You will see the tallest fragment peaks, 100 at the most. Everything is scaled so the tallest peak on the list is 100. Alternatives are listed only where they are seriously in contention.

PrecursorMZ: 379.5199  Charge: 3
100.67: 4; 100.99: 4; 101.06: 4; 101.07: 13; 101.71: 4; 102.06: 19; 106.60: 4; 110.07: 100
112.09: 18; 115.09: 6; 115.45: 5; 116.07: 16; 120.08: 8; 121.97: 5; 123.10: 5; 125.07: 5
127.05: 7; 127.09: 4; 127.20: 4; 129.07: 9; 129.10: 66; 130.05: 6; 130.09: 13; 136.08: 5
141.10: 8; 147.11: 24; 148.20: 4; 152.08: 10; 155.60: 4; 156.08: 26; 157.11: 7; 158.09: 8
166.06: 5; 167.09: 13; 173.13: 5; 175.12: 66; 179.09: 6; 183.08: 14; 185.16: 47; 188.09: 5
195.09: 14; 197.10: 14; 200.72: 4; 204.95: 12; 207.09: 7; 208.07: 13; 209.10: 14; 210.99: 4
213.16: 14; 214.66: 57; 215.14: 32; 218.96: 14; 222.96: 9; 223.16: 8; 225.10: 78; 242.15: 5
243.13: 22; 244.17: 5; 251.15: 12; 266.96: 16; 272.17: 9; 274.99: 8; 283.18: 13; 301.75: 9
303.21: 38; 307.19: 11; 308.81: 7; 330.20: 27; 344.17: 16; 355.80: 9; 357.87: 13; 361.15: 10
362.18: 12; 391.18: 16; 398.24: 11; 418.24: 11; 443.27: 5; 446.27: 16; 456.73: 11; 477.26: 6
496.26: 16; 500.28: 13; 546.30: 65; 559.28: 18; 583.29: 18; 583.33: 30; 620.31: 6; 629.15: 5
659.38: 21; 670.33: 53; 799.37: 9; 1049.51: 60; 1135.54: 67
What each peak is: y1 +H (156.08), y4 +SRP (496.26), y5 +S (583.29), y6 +S (670.33), y7 +E (799.37), y8(2+) +L (456.73), y9 +H (1049.51), b2 +SH (225.10), y7-H2O(2+) (391.18), b2-H2O (207.09), a2 (197.10), E immonium (102.06), H immonium (110.07), R-NH3 immonium (112.09)
Peptide call: SHLESSSRPH
Certainty: 99%
Other possibilities: none close
Modified residues: none | Calculated monoisotopic mass: 1135.5370 Da | Precursor error: +0.7 ppm | Matched intensity: 28% | Backbone bonds with an ion: 7 of 9 | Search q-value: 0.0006 | From protein: Uridine-cytidine kinase 1 (UCK1, Q9HA47) | Residues: 268-277 | Observed mass: 1135.538 Da

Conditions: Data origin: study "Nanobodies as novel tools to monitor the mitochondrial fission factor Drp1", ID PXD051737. The sample was obtained from Homo sapiens. Recorded for this sample: strain: U2OS; material: cell lysate pull-down (bound fraction); extract: nanotrap immunoprecipitation. The digesting enzyme was trypsin. The spectra were recorded on Q Exactive HF. Where isotope peaks gave a fragment's charge, it was converted to its singly charged m/z.